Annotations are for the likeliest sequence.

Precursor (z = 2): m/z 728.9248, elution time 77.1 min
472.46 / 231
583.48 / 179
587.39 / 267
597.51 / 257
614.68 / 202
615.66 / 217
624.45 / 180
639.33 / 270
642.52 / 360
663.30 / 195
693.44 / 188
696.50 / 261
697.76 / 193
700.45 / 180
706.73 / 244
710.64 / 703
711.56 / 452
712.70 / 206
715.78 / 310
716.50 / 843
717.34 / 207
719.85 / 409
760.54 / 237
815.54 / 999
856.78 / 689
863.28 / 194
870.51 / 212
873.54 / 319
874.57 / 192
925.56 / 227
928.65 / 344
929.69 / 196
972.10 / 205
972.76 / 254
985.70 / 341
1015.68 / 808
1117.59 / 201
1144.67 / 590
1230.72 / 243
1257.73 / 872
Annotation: 472.46 is y_4, 587.39 is y_5 +D, 716.50 is y_6 +E, 815.54 is y_7 +V, 928.65 is y_8 +I, 1015.68 is y_9 +S, 1144.67 is y_10 +E, 1257.73 is y_11 +L, 693.44 is y_12++ +K, 642.52 is b_6, 870.51 is b_8 +VE, 985.70 is b_9 +D, 624.45 is b_6-H2O, 719.85 is precursor-H2O++, 717.34 is y_6 isotope, 929.69 is y_8 isotope
Potential peptides:
1. AKLESIVEDLIAR | leaning
2. AKLESLVEDLIAR | doubtful

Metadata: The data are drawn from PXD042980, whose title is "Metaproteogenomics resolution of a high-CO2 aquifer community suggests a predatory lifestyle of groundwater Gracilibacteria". The sample: organism: groundwater microbial community; material: filtered groundwater biomass; setting: high-CO2 cold-water geyser groundwater; extract: SDS protein extract, in-gel tryptic digest. Protein digestion was performed with trypsin. Note that the data were acquired on LTQ Orbitrap Elite with CID fragmentation. Fragment masses are of low resolution, good to about 0.5 m/z.